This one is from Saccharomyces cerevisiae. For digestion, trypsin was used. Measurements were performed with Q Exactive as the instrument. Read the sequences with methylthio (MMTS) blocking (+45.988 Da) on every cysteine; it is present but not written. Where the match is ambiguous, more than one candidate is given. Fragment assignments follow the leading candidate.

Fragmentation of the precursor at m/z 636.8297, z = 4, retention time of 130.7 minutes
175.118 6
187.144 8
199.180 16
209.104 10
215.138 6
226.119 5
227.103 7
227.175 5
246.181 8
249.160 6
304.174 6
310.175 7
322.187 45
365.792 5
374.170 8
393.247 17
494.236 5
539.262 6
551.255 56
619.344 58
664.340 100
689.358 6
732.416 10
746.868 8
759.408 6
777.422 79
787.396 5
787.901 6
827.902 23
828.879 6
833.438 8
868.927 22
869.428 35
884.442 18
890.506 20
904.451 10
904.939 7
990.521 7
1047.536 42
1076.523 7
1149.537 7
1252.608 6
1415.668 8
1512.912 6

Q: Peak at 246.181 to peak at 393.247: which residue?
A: Gap: 147.066 | Match: phenylalanine (F) | Residue mass: 147.068

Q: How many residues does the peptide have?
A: The peptide has 23 residues.

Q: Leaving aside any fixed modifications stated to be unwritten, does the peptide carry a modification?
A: Yes, this peptide has deamidation on N5.

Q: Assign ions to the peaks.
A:
199.18	internal II-CO
209.10	b2
227.10	internal PE
227.18	internal II
246.18	y2
304.17	b3-H2O
310.18	y5++
322.19	b3
374.17	internal PEF
393.25	y3
494.24	b5
551.26	b6
619.34	y5
664.34	b7
759.41	b8-H2O
777.42	b8
827.90	y14++
884.44	y15++
890.51	b9
990.52	y8
1047.54	y9
1076.52	b20++

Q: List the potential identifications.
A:
1) HALGN[+0.9840]GIILYDSNKGEELPEFVK (confidence 95%)